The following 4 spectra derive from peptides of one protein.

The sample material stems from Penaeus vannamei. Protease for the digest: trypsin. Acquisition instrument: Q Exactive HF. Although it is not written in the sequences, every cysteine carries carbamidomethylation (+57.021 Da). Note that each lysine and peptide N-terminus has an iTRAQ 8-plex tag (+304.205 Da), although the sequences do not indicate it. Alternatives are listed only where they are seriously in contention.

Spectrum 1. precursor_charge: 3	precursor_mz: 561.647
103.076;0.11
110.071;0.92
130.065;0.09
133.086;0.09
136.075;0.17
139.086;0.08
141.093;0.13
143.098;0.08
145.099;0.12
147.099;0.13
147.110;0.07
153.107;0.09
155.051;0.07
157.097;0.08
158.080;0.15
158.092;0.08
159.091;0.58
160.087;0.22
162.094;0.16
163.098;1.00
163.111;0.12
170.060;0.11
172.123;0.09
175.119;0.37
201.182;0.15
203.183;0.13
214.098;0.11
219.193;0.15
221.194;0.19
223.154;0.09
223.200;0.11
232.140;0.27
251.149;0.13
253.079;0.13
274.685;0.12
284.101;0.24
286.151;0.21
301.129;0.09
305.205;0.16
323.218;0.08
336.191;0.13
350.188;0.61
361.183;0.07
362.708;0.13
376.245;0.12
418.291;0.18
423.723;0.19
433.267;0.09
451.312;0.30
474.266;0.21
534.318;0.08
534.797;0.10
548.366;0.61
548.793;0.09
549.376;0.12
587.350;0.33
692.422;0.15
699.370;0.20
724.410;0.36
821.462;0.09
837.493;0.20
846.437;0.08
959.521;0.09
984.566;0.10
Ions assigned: {"Imm-H": 110.071, "b4^2+": 350.188, "y1": 175.119, "y6": 724.410, "y5": 587.350, "y2": 232.140, "y4": 474.266, "b4": 699.370, "y7": 837.493, "b5^2+": 423.723, "y6^2+": 362.708, "b1": 376.245, "y8": 984.566, "b2": 433.267, "b6": 959.521, "b7^2+": 548.793, "b5": 846.437, "y1-17": 158.092, "a3": 534.318, "y3": 361.183}
Putative IDs:
1. AGEHFLHLLEGR: 99%

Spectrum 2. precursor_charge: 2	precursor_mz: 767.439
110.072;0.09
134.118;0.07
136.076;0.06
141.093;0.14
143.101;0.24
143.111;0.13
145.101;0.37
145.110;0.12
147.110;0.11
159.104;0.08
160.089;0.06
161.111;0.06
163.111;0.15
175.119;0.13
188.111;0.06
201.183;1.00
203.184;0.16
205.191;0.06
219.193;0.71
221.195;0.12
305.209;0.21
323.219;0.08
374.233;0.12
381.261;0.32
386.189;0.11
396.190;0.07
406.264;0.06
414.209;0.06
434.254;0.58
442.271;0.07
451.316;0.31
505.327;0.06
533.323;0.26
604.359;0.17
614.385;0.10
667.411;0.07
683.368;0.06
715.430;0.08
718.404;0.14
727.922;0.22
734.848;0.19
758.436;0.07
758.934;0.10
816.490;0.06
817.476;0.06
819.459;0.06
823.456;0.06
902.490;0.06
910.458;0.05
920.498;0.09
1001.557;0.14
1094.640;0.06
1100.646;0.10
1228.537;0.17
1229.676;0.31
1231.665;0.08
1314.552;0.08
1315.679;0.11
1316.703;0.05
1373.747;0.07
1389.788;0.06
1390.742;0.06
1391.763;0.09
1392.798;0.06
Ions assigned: {"b1": 434.254, "y1": 451.316, "b2": 533.323, "b3": 604.359, "y6": 1001.557, "b4": 718.404, "y2": 614.385, "parent-17^2+": 758.934, "b6": 920.498, "y3": 715.430, "parent-18^2+": 758.436, "a2": 505.327, "b6-18": 902.490, "Imm-Y": 136.076, "a1": 406.264, "y4": 816.490, "b5": 819.459}
Putative IDs:
1. EVANTTYK: 99%

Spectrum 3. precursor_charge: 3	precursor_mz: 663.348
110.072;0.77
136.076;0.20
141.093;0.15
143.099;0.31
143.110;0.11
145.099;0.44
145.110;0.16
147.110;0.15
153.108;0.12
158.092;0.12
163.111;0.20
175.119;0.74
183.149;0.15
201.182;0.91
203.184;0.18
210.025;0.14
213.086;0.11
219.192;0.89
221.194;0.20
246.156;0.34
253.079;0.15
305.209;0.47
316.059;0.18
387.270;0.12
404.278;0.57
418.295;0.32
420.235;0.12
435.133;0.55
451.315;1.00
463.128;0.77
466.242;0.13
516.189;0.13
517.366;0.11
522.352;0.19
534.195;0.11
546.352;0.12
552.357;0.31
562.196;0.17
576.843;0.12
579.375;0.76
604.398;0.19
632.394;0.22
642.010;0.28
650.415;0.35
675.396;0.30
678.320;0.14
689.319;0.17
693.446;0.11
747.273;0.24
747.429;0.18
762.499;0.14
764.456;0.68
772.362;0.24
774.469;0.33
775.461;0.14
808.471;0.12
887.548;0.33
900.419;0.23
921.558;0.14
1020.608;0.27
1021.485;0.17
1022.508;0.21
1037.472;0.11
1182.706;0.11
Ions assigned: {"Imm-H": 110.072, "y1": 175.119, "y2": 246.156, "b4": 774.469, "b5": 887.548, "b1": 418.295, "b3": 675.396, "parent-64^3+": 642.010, "y7-64": 772.362, "y8-64": 900.419, "y6": 689.319, "b2": 546.352, "b7^2+": 576.843, "y1-17": 158.092, "y9-64": 1037.472}
Putative IDs:
1. IQEVLHQM[Oxidation]GQEEAR: 90%

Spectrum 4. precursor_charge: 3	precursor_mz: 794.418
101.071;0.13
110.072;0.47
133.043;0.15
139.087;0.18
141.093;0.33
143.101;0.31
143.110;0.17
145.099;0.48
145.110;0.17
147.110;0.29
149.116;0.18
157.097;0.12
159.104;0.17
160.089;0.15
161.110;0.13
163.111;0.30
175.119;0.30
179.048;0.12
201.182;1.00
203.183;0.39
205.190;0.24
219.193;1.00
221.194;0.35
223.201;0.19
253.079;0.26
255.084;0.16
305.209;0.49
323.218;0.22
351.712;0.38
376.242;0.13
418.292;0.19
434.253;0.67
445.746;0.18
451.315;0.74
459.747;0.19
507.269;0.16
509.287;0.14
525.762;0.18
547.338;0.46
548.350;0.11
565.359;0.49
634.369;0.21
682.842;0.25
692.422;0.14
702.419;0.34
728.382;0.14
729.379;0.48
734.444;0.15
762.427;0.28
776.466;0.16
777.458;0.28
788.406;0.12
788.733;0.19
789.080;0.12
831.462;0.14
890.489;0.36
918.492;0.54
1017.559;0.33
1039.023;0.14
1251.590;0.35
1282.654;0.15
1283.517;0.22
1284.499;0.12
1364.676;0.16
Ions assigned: {"y1": 451.315, "b1": 434.253, "y5": 918.492, "y2": 565.359, "Imm-H": 110.072, "b2": 547.338, "y3^2+": 351.712, "b5": 890.489, "b8": 1251.590, "y3": 702.419, "y6": 1017.559, "b4": 762.427, "b3": 634.369, "parent-17^3+": 788.733, "y5^2+": 459.747, "b9": 1364.676, "Imm-C(cam)": 133.043, "y4": 831.462, "y6^2+": 509.287, "Imm-Q": 101.071, "parent-18^3+": 788.406}
Putative IDs:
1. ELSQQCSNIVSEHNK: 99%

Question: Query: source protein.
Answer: Putative caprin-1-like isoform X2 (C7M84_000474, A0A423TWD5).

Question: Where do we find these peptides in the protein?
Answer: ELSQQCSNIVSEHNK (77-91), IQEVLHQMGQEEAR (118-131), AGEHFLHLLEGR (179-190), EVANTTYK (193-200).

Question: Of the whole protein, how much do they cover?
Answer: Residue count: 49 covered of 681 total (7%).